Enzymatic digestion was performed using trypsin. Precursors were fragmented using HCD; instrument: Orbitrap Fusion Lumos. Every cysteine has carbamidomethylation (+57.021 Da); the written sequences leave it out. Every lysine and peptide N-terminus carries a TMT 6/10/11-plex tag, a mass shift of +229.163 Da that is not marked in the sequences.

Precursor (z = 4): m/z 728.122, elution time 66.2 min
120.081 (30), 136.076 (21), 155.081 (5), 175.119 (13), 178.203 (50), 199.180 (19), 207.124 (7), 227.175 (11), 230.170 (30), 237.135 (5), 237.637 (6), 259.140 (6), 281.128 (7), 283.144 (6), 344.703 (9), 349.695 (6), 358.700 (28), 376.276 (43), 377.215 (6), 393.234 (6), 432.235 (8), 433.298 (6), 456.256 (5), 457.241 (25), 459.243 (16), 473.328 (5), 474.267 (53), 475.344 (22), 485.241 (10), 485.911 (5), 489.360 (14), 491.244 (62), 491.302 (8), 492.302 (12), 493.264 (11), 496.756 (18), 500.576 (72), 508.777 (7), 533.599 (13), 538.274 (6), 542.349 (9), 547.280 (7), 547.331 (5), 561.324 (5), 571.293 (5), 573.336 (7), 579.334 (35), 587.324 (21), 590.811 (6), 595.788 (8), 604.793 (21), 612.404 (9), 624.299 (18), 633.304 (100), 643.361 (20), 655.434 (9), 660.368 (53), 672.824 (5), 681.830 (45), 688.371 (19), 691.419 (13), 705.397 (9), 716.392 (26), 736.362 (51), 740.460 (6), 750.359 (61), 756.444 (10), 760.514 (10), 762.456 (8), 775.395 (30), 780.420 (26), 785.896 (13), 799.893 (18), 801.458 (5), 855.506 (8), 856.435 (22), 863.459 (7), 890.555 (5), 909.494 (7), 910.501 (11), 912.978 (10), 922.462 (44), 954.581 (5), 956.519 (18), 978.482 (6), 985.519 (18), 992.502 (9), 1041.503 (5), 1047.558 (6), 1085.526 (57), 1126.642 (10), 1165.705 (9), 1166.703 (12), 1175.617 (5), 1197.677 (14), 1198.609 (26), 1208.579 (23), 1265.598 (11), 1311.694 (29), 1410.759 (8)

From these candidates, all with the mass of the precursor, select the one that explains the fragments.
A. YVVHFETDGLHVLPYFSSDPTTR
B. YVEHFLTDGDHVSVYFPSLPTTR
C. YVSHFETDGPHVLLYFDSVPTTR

Final answer: C, YVSHFETDGPHVLLYFDSVPTTR.

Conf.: near certain, 99%
Assignments:
ion	m/z
imm(F)	120.081
imm(Y)	136.076
internal-GP	155.081
y1	175.119
internal-LL-CO	199.180
internal-LL	227.175
tag ion	230.170
internal-HV	237.135
y4(2+)	237.637
y2-NH3	259.140
b4-H2O(2+)	349.695
b4(2+)	358.700
y3	377.215
b1	393.234
b5(2+)	432.235
y4-H2O	456.256
y4-NH3	457.241
y4	474.267
b2	492.302
b6(2+)	496.756
b11(3+)	500.576
b12(3+)	533.599
b7-H2O(2+)	538.274
b7(2+)	547.280
b3-H2O	561.324
b13(3+)	571.293
y5	573.336
b3	579.334
b8-H2O(2+)	595.788
b8(2+)	604.793
b9-H2O(2+)	624.299
b9(2+)	633.304
y6	660.368
b10-H2O(2+)	672.824
b10(2+)	681.830
b4	716.392
b11(2+)	750.359
y7	775.395
b12(2+)	799.893
b13(2+)	856.435
b5	863.459
b14(2+)	912.978
y8	922.462
b6	992.502
y9	1085.526
y10	1198.609
b8	1208.579
b9	1265.598
y11	1311.694
y12	1410.759